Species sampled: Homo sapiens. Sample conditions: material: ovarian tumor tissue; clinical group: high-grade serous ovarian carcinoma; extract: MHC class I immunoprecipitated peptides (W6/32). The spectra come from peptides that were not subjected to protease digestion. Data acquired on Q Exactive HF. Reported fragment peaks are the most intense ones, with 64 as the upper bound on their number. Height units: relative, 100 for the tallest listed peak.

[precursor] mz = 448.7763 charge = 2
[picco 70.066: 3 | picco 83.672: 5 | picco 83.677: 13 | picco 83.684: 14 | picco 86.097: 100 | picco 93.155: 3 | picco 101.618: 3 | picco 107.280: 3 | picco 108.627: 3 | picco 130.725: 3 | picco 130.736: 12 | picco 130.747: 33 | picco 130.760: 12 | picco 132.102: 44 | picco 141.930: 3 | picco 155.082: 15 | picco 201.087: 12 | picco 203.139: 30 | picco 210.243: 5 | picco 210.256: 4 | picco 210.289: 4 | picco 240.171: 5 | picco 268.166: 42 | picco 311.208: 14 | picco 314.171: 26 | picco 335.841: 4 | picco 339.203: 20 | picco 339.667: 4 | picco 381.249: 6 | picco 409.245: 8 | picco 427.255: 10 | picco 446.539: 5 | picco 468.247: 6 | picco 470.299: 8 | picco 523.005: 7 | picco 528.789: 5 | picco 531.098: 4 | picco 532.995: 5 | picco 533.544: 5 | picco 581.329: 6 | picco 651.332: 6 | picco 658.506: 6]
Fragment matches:
immonium P 70.07
immonium L/I 86.10
y1 132.10
int PG 155.08
b2 201.09
y2 203.14
int IPG 268.17
b3 314.17
int PGLA 339.20
int IIPG 381.25
b4-H2O 409.25
b4 427.26
y5 470.30
b6 581.33
Best match: EAIIPGLAL
ID confidence: very strong, 99%
Alternatives: none found
Calculated mass: 895.5379 Da; Precursor error: +0.2 ppm; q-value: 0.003; Source protein: Paternally-expressed gene 3 protein (PEG3, Q9GZU2); Organism: Homo sapiens; Measured neutral mass: 895.538 Da